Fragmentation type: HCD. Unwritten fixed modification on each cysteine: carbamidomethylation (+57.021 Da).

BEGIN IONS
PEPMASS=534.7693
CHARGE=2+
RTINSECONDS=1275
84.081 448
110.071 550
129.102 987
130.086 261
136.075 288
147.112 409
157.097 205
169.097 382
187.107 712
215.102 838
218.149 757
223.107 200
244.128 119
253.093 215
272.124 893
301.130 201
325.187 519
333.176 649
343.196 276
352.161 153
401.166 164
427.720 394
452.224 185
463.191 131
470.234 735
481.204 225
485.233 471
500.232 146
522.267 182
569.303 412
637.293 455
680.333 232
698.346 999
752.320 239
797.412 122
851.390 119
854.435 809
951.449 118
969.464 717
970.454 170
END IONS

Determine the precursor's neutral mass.
1067.524 Da, i.e. (m/z − 1.00728) × 2.

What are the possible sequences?
VDGVEVHN(+0.98)AK (confidence 99%)

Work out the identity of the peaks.
147.112 is y1; 218.149 is y2; 333.176 is y3; 470.234 is y4; 569.303 is y5; 698.346 is y6; 797.412 is y7; 854.435 is y8; 427.720 is y8++; 969.464 is y9; 485.233 is y9++; 215.102 is b2; 272.124 is b3; 500.232 is b5; 851.390 is b8; 129.102 is y1-H2O; 130.086 is y1-NH3; 452.224 is y4-H2O; 680.333 is y6-H2O; 951.449 is y9-H2O; 187.107 is a2; 244.128 is a3; 157.097 is int GV; 253.093 is int HN(+0.98); 352.161 is int VHN(+0.98); 401.166 is int DGVE; 481.204 is int EVHN(+0.98); 84.081 is immonium K-NH3; 110.071 is immonium H

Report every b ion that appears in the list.
b2, b3, b5 and b8.

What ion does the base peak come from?
m/z 698.346 represents y6, namely the last 6 residues (EVHNAK), charge 1+.

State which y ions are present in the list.
y1, y2, y3, y4, y5, y6, y7, y8 and y9.